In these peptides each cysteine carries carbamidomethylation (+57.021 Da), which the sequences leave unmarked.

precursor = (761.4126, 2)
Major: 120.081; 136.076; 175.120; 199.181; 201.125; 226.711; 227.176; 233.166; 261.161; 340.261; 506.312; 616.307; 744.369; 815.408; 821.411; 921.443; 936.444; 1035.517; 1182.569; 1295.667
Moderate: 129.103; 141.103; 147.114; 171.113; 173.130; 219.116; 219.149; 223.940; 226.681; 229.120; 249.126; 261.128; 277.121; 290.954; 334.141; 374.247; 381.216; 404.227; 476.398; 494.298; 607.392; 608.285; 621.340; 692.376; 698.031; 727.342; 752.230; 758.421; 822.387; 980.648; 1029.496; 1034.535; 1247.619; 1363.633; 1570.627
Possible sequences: {"LLLFVDEADAFLR": "highly likely, 90%"}
Molecular formula: C72H112N16O20; Calculated monoisotopic mass: 1520.8239 Da; Bonds covered: 9 of 12; Termini: one end was not made by the enzyme
Ion assignments:
120.08,imm F
175.12,y1
199.18,a2
219.12,AF internal
227.18,b2
233.17,LF-CO internal
261.16,LF internal
334.14,DAF internal
340.26,b3
374.25,LLF internal
506.31,y4
621.34,y5
692.38,y6
821.41,y7
936.44,y8
1035.52,y9
1182.57,y10
1295.67,y11

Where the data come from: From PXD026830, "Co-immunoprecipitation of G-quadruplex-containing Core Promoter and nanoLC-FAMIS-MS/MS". The sample was sourced from Homo sapiens. The study asks how G-quadruplex structures in core promoter DNA influence transcription by identifying nuclear proteins that bind a biotin-labeled G4-forming core promoter DNA. Pull-downs with HEK293T nuclear extract were done with or without the G4-stabilizing ligand TMPyP4 (20 µM). The sample: strain: HEK293T; material: nuclear extract; extract: pull-down with biotinylated G4-containing core promoter DNA; treatment: TMPyP4; dose: 20 µM. Digestion of the proteins employed trypsin. Fragmentation by HCD; spectra measured on Orbitrap Exploris 480.